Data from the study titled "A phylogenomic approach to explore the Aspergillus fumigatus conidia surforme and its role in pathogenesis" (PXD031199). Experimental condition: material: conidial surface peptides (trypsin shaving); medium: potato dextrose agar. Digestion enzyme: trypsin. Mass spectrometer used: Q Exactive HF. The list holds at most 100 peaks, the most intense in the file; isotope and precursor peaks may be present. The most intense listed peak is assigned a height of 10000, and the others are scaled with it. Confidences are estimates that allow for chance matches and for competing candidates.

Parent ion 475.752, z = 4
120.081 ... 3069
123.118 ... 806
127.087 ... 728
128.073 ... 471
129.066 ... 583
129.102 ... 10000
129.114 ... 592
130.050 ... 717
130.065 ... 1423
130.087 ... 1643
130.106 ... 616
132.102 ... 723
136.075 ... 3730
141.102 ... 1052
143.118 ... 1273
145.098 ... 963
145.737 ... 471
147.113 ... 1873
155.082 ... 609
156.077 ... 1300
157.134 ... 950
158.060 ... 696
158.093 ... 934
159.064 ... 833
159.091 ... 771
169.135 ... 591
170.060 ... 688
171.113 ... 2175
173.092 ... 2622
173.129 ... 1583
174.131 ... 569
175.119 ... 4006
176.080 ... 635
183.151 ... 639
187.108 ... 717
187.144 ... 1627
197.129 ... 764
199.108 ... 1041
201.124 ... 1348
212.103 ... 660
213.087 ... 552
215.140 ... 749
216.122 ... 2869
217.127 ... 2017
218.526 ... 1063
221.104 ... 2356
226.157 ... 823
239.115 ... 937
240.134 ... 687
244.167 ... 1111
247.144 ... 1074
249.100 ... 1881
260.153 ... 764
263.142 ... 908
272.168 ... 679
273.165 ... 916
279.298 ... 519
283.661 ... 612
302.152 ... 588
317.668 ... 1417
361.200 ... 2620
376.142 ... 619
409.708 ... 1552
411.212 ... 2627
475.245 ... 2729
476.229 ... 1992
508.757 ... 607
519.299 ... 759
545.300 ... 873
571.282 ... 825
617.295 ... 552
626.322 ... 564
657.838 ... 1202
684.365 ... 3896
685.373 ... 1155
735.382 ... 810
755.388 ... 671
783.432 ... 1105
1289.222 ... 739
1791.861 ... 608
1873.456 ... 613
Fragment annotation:
175.119 y_1+ +R
519.299 y_4+ +STR
260.153 y_4++
317.668 y_5++ +D
409.708 y_7++ +PS
508.757 y_9++ +PT
171.113 b_2+ +IG
684.365 b_6+
783.432 b_7+ +V
158.093 y_1-NH3+
617.295 y_5-NH3+
143.118 a_2+
129.114 imm R
685.373 b_6+ iso1
Candidates:
#1 IGRIEDVTPTPSDSTRR, 99%
PTMs: none
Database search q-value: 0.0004
Measured neutral mass: 1898.979 Da